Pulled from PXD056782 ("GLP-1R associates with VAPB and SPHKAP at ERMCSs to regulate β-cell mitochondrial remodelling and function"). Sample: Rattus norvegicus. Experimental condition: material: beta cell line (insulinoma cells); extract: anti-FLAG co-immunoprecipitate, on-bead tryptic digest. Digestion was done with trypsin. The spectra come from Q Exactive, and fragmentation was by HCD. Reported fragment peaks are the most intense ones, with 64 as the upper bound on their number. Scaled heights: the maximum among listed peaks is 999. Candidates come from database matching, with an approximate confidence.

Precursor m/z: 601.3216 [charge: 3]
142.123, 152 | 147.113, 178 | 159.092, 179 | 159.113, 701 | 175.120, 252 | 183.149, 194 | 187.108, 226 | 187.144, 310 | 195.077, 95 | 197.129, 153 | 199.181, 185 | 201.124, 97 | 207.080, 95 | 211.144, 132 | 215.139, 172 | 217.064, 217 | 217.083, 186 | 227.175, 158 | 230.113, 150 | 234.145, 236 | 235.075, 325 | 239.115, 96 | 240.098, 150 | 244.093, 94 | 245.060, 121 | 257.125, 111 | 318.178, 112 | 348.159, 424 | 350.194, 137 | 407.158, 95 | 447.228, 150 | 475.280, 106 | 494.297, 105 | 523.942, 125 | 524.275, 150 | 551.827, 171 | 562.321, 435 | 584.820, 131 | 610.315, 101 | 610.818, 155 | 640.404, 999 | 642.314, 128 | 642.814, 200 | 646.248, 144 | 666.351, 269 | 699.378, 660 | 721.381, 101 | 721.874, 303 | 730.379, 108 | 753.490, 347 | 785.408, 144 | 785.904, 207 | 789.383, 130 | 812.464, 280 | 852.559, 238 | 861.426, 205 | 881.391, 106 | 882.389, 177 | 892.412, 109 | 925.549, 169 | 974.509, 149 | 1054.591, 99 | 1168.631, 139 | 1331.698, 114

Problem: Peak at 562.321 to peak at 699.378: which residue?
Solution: A gap of 137.057 fits histidine (H), residue mass 137.059.

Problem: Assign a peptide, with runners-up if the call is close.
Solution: LTQQYNELLHSLQSK
Confidence: confident

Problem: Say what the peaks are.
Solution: {"y6": 699.378, "y5": 562.321, "a2": 187.144, "y12-NH3++": 721.874, "y7": 812.464, "y11++": 666.351, "y2": 234.145, "y13-NH3++": 785.904, "y1": 147.113, "b2": 215.139, "y8": 925.549, "b2-H2O": 197.129, "y13-H2O++": 785.408, "y10": 1168.631, "y6++": 350.194, "y10++": 584.820, "y11": 1331.698, "y12++": 730.379, "y12-H2O++": 721.381, "y9": 1054.591, "int. YNE": 407.158}

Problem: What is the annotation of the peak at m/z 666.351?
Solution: m/z 666.351 is due to y11++, that is, the last 11 residues (YNELLHSLQSK), charge 2+.

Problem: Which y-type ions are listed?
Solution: y1, y2, y5, y6, y7, y8, y9, y10, y11 and y12.

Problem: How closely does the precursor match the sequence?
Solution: The mass error is +3.3 ppm, as the calculated m/z is 601.3196.

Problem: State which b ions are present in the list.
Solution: b2.